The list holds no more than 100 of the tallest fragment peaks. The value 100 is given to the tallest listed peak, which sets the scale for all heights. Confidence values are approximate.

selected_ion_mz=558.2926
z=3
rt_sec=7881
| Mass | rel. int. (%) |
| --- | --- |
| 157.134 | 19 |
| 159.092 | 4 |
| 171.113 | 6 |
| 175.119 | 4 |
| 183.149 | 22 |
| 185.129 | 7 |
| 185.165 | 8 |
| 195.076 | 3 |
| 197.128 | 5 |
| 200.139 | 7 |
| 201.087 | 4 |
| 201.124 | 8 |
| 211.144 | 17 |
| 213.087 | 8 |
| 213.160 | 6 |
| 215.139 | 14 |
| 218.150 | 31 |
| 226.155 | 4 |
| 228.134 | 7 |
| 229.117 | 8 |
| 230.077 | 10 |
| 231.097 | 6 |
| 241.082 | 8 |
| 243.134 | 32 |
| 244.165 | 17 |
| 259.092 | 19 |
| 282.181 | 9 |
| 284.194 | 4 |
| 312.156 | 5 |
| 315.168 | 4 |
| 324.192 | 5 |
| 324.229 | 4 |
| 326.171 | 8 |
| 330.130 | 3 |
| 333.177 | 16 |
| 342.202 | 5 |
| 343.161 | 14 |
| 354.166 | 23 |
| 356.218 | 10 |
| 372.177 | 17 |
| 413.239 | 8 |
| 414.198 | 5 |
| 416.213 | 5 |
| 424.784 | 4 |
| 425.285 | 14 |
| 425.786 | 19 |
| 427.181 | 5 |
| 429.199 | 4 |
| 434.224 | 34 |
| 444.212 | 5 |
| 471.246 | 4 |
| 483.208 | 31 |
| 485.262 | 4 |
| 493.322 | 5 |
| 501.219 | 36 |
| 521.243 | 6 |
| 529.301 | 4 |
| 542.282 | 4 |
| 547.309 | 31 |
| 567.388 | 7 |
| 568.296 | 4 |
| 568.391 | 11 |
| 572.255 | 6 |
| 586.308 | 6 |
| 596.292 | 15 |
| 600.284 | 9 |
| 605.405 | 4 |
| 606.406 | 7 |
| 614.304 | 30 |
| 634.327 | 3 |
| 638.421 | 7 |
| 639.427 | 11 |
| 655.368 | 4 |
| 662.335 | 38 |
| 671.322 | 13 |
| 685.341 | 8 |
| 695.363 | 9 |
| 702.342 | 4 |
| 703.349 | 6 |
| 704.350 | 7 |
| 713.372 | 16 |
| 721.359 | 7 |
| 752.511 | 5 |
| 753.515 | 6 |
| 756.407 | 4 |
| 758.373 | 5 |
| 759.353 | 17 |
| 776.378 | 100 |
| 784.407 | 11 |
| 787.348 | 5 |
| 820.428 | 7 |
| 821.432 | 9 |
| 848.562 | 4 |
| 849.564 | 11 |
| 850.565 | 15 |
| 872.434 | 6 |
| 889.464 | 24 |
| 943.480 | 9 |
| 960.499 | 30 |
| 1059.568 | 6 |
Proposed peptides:
  EEIEIVAINDLTDAK	firm, 99%
Mass error: -0.4 ppm
Share of listed intensity explained: 68%
Cleavages seen: 12 of 14
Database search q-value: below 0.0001
Source protein: Glyceraldehyde-3-phosphate dehydrogenase (gap, O67161)
Protein positions: 25-39
Species: Aquifex aeolicus
Annotated peaks: 157.13 int. AI-CO; 171.11 int. VA; 185.13 int. AI; 185.17 int. IV-CO; 197.13 int. LT-H2O; 200.14 y2-H2O; 201.12 y2-NH3; 213.16 int. IV; 215.14 int. LT; 218.15 y2; 228.13 int. IN; 229.12 int. DL; 230.08 int. ND; 231.10 a2; 241.08 b2-H2O; 243.13 int. EI; 259.09 b2; 284.19 int. IVA; 315.17 y3-H2O; 324.19 int. EIV-H2O; 333.18 y3; 342.20 int. EIV; 343.16 int. IND; 354.17 b3-H2O; 356.22 int. IEI; 372.18 b3; 413.24 int. EIVA; 414.20 int. AIND; 416.21 y4-H2O; 434.22 y4; 444.21 int. NDLT; 483.21 b4-H2O; 485.26 int. EIEI; 501.22 b4; 529.30 y5-H2O; 547.31 y5; 586.31 a5; 596.29 b5-H2O; 614.30 b5; 662.34 y6; 695.36 b6-H2O; 713.37 b6; 758.37 y7-H2O; 759.35 y7-NH3; 776.38 y7; 784.41 b7; 872.43 y8-NH3; 889.46 y8; 943.48 y9-NH3; 960.50 y9; 1059.57 y10

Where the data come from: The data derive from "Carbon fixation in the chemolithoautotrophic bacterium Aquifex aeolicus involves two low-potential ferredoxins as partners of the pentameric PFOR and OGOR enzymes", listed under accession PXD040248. Biological source: Aquifex aeolicus. Enzyme used for proteolysis: trypsin. Fragmentation by HCD; spectra measured on Q Exactive.